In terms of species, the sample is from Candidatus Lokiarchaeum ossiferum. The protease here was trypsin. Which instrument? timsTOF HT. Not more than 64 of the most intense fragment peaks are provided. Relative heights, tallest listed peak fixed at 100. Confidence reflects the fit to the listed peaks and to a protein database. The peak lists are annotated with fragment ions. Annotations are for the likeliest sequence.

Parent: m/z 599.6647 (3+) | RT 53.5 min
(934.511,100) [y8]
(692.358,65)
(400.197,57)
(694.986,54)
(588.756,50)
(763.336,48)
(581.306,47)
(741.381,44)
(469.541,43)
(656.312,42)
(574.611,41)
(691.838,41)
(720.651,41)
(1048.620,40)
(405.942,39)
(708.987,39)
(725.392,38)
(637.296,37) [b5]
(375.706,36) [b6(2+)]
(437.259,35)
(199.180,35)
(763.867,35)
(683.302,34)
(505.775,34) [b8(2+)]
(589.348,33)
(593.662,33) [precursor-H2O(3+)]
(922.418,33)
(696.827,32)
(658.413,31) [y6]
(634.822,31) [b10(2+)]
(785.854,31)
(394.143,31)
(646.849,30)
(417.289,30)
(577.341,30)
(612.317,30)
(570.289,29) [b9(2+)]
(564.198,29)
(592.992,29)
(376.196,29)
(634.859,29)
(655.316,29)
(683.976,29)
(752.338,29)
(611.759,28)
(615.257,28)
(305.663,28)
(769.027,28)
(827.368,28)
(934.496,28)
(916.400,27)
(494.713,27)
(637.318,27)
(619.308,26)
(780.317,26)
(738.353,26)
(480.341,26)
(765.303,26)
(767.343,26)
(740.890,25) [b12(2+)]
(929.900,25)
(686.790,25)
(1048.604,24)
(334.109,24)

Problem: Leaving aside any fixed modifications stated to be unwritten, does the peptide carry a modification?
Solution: None to report.

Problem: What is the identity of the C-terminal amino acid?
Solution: Residue: lysine (K).

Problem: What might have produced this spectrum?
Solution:
#1 REVDHIIFEELVLGK (confidence 95%)

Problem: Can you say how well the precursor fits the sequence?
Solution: The mass error is -6.1 ppm, as the calculated m/z is 599.6684.

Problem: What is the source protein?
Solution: Aspartate racemase (NEF87_000894, A0ABY6HQ67), residues 158 to 172.

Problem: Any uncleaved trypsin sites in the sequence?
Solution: Yes; the enzyme missed 1, after R1.